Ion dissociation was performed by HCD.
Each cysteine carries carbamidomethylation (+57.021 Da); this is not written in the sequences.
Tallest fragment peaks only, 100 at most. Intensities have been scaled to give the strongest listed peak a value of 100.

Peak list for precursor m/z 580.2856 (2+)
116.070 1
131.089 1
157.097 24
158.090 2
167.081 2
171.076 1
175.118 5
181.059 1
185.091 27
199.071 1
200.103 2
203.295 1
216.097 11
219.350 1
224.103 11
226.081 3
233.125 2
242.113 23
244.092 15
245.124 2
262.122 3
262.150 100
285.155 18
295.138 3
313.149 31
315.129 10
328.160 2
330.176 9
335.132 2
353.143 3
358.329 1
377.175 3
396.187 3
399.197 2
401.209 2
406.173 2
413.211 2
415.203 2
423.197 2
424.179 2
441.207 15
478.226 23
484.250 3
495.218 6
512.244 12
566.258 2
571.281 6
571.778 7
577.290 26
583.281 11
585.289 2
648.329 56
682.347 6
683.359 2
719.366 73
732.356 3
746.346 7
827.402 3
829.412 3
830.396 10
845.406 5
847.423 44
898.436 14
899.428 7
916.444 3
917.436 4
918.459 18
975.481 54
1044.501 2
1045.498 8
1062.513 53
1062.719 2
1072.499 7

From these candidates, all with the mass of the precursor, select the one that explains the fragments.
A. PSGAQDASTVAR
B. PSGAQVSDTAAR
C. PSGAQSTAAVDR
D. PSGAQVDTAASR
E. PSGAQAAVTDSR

E

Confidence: secure
Ion assignments:
- 157.097: a2
- 158.090: y1-NH3
- 167.081: b2-H2O
- 175.118: y1
- 185.091: b2
- 200.103: int AQ
- 216.097: int SGA
- 224.103: b3-H2O
- 242.113: b3
- 245.124: y2-NH3
- 262.150: y2
- 285.155: a4
- 295.138: b4-H2O
- 313.149: b4
- 328.160: int GAQA
- 377.175: y3
- 413.211: a5
- 423.197: b5-H2O
- 424.179: b5-NH3
- 441.207: b5
- 478.226: y4
- 484.250: a6
- 495.218: b6-NH3
- 512.244: b6
- 566.258: b7-NH3
- 571.281: prec-H2O^2+
- 571.778: prec-NH3^2+
- 577.290: y5
- 583.281: b7
- 648.329: y6
- 682.347: b8
- 719.366: y7
- 829.412: y8-H2O
- 830.396: y8-NH3
- 847.423: y8
- 918.459: y9
- 975.481: y10
- 1044.501: y11-H2O
- 1062.513: y11